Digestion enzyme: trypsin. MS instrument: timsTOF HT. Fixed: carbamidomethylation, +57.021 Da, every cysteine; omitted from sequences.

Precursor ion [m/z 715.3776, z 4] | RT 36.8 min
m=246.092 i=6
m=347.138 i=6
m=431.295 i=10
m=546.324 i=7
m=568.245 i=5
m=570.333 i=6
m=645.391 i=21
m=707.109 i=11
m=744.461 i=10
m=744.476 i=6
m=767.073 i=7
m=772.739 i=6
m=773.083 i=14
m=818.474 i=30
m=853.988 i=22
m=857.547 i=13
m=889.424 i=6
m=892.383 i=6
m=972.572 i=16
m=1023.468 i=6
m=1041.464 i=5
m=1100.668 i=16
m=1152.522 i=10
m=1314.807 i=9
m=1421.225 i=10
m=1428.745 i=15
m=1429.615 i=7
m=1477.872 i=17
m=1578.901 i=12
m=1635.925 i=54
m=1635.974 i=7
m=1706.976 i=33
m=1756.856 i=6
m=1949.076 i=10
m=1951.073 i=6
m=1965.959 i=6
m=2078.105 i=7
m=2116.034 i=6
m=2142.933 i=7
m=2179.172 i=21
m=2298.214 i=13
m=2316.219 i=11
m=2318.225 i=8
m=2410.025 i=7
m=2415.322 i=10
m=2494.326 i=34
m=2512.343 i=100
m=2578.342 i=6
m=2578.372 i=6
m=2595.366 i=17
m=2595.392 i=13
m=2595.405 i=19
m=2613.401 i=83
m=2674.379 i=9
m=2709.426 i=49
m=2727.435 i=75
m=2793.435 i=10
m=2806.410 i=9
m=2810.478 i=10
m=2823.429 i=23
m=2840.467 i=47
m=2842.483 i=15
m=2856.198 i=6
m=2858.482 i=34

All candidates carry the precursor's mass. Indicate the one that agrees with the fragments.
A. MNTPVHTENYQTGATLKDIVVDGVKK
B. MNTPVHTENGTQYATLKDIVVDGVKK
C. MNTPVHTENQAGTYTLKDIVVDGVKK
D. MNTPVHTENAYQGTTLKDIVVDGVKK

Which one? C, MNTPVHTENQAGTYTLKDIVVDGVKK.

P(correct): 0.99
Labelled peaks: b2 (246.092), b3 (347.138), y4 (431.295), y5 (546.324), b10-NH3(2+) (568.245), y6 (645.391), y7 (744.461), y21(3+) (772.739), y15(2+) (818.474), y16(2+) (853.988), y8 (857.547), b8-H2O (892.383), y9 (972.572), y10 (1100.668), b10 (1152.522), y12 (1314.807), y13 (1477.872), y14 (1578.901), y15 (1635.925), y16 (1706.976), y18 (1949.076), y19 (2078.105), y20 (2179.172), y21-H2O (2298.214), y21 (2316.219), y22 (2415.322), y23-H2O (2494.326), y23 (2512.343), y24-H2O (2595.366), y24 (2613.401), y25-H2O (2709.426), y25 (2727.435), p (2858.482)